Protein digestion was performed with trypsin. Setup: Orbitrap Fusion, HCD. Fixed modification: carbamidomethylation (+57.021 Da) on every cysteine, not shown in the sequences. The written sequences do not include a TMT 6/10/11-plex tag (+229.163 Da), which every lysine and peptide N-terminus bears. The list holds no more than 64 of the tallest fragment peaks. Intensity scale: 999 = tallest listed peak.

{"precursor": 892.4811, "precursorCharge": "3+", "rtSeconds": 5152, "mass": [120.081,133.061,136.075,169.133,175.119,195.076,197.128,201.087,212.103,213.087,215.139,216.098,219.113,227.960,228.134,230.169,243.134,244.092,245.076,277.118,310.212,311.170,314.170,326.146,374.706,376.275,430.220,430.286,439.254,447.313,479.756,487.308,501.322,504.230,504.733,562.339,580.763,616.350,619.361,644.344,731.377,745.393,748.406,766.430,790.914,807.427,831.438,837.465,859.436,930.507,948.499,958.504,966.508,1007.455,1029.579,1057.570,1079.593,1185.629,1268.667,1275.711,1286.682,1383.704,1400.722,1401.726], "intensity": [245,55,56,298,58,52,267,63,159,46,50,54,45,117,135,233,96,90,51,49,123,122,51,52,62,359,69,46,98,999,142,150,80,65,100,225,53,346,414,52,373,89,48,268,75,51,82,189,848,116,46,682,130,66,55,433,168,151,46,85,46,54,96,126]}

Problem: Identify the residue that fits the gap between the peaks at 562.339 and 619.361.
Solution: The step is 57.022; glycine (G) has residue mass 57.021 and matches it.

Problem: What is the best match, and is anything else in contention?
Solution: GSLEDQVVQTNPVLEAFGN[+0.9840]AK [high]

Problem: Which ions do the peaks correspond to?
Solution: 120.081 -> Imm-F, 169.133 -> int(PV-CO), 197.128 -> int(PV), 201.087 -> int(EA), 212.103 -> int(NP), 215.139 -> int(LE-CO), 216.098 -> int(TN), 219.113 -> int(AF), 228.134 -> int(QV), 230.169 -> tag ion, 243.134 -> int(LE), 244.092 -> int(DQ), 245.076 -> int(ED), 310.212 -> int(PVL), 311.170 -> int(NPV), 314.170 -> int(LEA), 376.275 -> y1, 430.286 -> y2-NH3, 439.254 -> int(PVLE), 447.313 -> y2, 487.308 -> b3, 562.339 -> y3, 616.350 -> b4, 619.361 -> y4, 731.377 -> b5, 766.430 -> y5, 831.438 -> a6, 837.465 -> y6, 859.436 -> b6, 930.507 -> a7, 948.499 -> y7-H2O, 958.504 -> b7, 966.508 -> y7, 1029.579 -> a8, 1057.570 -> b8, 1079.593 -> y8, 1185.629 -> b9, 1268.667 -> b10-H2O, 1275.711 -> y10, 1286.682 -> b10, 1383.704 -> b11-NH3, 1400.722 -> b11, 1401.726 -> b11 M+1

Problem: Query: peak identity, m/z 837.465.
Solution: The ion observed at m/z 837.465 is y6. It represents the last 6 residues (AFGNAK), charge 1+.

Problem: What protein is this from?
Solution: Myosin heavy chain, muscle (Mhc, P05661), residues 213 to 233; it is shared, with other genes numbering 2.